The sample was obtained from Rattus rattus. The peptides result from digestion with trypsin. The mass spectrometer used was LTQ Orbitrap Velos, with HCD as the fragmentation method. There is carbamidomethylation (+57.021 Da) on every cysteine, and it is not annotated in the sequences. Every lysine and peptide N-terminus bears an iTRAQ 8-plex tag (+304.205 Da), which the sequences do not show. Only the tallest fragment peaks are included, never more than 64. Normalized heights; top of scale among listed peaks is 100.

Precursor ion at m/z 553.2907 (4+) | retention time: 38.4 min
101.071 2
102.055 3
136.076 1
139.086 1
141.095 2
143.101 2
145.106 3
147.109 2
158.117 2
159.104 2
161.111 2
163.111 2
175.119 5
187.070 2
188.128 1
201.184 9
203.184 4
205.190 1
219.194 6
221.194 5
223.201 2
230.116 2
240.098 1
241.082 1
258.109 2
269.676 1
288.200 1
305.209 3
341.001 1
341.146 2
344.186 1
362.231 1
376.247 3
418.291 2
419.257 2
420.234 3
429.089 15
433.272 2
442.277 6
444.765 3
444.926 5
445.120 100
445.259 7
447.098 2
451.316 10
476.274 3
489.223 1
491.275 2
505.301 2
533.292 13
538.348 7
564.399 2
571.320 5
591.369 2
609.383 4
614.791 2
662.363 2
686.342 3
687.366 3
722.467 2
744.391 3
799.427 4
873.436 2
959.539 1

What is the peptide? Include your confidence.
GGGGPGGEQETQELASK, probability 0.99

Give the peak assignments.
imm. Q: 101.071
imm. E: 102.055
y2^2: 269.676
intact tag: 305.209
b1: 362.231
b2: 419.257
y1: 451.316
b3: 476.274
a4: 505.301
b4: 533.292
y2: 538.348
y3-H2O: 591.369
y3: 609.383
b6: 687.366
y4: 722.467
b7: 744.391
b8: 873.436

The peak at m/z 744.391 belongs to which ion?
Peak at m/z 744.391, assigned b7: the first 7 residues (GGGGPGG), charge 1+.